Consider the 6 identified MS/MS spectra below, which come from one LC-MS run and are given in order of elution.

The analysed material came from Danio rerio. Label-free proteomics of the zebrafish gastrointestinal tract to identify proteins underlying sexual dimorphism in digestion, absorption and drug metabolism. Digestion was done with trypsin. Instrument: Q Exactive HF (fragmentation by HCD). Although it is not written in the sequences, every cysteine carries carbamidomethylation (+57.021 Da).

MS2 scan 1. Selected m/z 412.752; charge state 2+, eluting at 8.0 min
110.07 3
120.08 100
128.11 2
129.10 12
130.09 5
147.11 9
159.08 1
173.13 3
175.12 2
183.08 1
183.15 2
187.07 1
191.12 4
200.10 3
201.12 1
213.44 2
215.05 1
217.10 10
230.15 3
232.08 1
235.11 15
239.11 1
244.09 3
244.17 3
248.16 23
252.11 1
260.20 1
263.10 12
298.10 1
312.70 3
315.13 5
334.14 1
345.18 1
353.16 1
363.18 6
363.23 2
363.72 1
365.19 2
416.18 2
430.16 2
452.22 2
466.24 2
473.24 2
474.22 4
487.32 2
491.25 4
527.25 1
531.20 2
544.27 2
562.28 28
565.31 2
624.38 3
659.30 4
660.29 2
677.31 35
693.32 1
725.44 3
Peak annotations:
147.11,y_1 +K
260.20,y_2 +L
487.32,y_4 +NI
244.17,y_4++
624.38,y_5 +H
312.70,y_5++
725.44,y_6 +T
201.12,b_2 +VT
452.22,b_4 +HN
565.31,b_5 +I
129.10,y_1-H2O
130.09,y_1-NH3
173.13,a_2
110.07,imm H
Proposed sequence: VTHNILK (0.90)

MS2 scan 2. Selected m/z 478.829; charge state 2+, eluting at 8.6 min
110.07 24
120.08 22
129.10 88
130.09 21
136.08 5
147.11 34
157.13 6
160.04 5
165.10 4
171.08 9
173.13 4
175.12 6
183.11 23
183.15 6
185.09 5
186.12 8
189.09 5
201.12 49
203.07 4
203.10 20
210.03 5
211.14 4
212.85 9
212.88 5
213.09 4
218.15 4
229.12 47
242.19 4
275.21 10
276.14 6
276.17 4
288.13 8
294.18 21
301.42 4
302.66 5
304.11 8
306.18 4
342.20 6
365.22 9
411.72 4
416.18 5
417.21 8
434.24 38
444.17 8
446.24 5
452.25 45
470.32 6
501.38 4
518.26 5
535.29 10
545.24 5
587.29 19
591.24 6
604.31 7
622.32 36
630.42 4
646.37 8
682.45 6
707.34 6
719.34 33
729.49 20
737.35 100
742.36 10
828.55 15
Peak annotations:
147.11,y_1 +K
275.21,y_2 +K
501.38,y_4 +LI
630.42,y_5 +E
729.49,y_6 +V
828.55,y_7 +V
682.45,b_6
129.10,y_1-H2O
130.09,y_1-NH3
211.14,b_2-NH3
470.32,precursor-NH3++
Proposed sequence: KVVELIKK (0.90)

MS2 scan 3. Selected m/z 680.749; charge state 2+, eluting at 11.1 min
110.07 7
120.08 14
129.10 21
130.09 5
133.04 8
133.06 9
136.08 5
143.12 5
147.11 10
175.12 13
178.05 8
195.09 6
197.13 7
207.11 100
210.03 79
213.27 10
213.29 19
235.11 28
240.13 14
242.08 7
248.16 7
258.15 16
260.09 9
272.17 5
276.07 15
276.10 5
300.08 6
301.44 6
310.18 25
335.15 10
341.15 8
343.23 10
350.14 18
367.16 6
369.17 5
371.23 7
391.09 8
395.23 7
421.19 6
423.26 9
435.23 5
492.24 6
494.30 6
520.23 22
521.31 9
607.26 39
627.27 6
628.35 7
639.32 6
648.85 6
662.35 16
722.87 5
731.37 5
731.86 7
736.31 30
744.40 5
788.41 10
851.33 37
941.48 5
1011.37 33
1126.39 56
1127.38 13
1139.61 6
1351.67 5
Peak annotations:
175.12,y_1 +R
335.15,y_2 +C
520.23,y_4 +GQ
607.26,y_5 +S
736.31,y_6 +E
851.33,y_7 +D
1011.37,y_8 +C
1126.39,y_9 +D
235.11,b_2 +SF
350.14,b_3 +D
207.11,a_2
276.07,internal-DC
391.09,internal-DCD
120.08,imm F
133.04,imm C(cam)
Proposed sequence: SFDCDESGQCR (0.99)

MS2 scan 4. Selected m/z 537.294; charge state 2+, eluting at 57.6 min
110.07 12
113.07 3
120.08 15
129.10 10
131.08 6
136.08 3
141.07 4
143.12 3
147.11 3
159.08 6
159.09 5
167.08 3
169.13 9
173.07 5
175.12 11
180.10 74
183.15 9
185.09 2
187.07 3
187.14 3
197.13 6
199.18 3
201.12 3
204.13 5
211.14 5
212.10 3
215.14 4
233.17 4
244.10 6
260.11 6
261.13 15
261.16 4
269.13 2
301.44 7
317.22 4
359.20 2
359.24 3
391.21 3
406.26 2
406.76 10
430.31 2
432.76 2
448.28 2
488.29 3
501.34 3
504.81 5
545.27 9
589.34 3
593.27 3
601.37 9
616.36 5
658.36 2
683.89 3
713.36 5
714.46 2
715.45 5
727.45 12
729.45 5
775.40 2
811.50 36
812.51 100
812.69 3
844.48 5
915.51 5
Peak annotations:
147.11,y_1 +K
204.13,y_2 +G
317.22,y_3 +L
501.34,y_5 +AL
616.36,y_6 +D
729.45,y_7 +L
844.48,y_8 +D
915.51,y_9 +A
159.08,b_2 +GT
129.10,y_1-H2O
141.07,b_2-H2O
212.10,b_3-H2O
131.08,a_2
Proposed sequence: GTADLDALLGK (0.90)

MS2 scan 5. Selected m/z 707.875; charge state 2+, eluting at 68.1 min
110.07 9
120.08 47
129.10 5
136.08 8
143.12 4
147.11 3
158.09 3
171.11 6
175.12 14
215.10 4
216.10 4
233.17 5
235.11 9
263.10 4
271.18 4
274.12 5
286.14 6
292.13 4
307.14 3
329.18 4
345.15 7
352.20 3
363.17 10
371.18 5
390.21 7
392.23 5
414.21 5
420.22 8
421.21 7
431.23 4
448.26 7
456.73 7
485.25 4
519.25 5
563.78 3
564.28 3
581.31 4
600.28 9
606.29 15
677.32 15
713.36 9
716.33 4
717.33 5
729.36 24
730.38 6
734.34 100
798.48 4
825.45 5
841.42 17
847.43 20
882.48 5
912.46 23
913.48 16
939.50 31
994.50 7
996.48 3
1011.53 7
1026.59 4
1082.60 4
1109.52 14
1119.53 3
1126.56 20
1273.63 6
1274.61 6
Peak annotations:
147.11,y_1 +K
729.36,y_6
939.50,y_8 +PI
292.13,b_3 +FGS
363.17,b_4 +A
129.10,y_1-H2O
274.12,b_3-H2O
345.15,b_4-H2O
216.10,internal-GSA
329.18,internal-GSAI
371.18,internal-IPC
581.31,internal-PIPCL
120.08,imm F
Proposed sequence: FGSAIPIPCLPDK (0.90)

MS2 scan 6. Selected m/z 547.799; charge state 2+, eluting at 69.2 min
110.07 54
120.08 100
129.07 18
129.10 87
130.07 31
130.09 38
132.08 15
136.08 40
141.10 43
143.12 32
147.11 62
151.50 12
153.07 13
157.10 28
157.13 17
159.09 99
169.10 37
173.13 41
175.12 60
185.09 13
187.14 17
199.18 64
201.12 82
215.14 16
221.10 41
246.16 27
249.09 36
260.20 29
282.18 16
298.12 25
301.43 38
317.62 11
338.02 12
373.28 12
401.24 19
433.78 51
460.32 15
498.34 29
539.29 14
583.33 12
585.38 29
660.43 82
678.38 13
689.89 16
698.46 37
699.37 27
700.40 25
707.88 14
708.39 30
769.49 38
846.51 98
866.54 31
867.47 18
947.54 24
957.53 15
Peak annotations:
147.11,y_1 +K
260.20,y_2 +I
373.28,y_3 +L
460.32,y_4 +S
660.43,y_6 +IS
846.51,y_7 +W
249.09,b_2 +M[+15.9949]T
129.10,y_1-H2O
130.09,y_1-NH3
185.09,b_2-CH4SO
221.10,a_2
539.29,precursor-NH3++
401.24,internal-ISSL
159.09,imm W
Proposed sequence: M[+15.9949]TWISSLIK (0.99)